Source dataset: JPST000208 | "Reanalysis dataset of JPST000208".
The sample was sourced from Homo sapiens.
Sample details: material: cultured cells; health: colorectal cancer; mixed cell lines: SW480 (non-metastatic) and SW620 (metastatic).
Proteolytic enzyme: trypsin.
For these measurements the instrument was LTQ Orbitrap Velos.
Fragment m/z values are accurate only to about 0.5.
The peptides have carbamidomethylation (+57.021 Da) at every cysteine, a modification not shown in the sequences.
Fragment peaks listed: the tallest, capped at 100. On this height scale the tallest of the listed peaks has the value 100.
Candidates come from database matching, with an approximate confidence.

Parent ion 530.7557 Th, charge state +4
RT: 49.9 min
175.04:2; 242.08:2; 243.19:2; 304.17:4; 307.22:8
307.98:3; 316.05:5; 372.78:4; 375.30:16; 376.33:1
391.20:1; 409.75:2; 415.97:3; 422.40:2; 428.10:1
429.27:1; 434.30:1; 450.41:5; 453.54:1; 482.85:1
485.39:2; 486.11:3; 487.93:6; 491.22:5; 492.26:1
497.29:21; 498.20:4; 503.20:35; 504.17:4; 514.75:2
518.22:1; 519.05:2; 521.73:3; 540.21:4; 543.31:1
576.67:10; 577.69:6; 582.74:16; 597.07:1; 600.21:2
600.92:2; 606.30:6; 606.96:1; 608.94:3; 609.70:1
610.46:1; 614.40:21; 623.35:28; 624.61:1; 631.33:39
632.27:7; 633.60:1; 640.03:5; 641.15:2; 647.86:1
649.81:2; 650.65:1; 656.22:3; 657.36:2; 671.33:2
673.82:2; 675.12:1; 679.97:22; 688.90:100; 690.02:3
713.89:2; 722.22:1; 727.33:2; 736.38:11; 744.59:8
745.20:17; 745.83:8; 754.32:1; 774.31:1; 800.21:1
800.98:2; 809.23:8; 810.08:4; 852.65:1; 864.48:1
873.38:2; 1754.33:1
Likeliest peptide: EKDDIQRAECMLQQAER
ID confidence: high
Mods: only the fixed ones
Molecular formula: C84H142N28O32S2
Calculated mass: 2118.9786 Da
Mass error: +7.1 ppm
Explained intensity: 75%
Taxon: Homo sapiens
Measured neutral mass: 2118.994 Da
Order not shown by the fragments: E1-C10, E16-R17
Peak identities: 304.17 = y2; 316.05 = y5²⁺; 372.78 = y6²⁺; 375.30 = y3; 376.33 = y3 13C; 415.97 = b10³⁺; 485.39 = y4-H2O; 486.11 = y4-NH3; 497.29 = b12³⁺; 503.20 = y4; 504.17 = y4 13C; 540.21 = b13³⁺; 576.67 = b14-H2O³⁺; 582.74 = y9²⁺ or b14³⁺; 614.40 = b10-H2O²⁺ or y5-NH3; 623.35 = b10²⁺; 631.33 = y5; 632.27 = y5 13C; 679.97 = b11-H2O²⁺; 688.90 = b11²⁺; 736.38 = b12-H2O²⁺; 744.59 = y6; 745.20 = b12²⁺; 809.23 = b13²⁺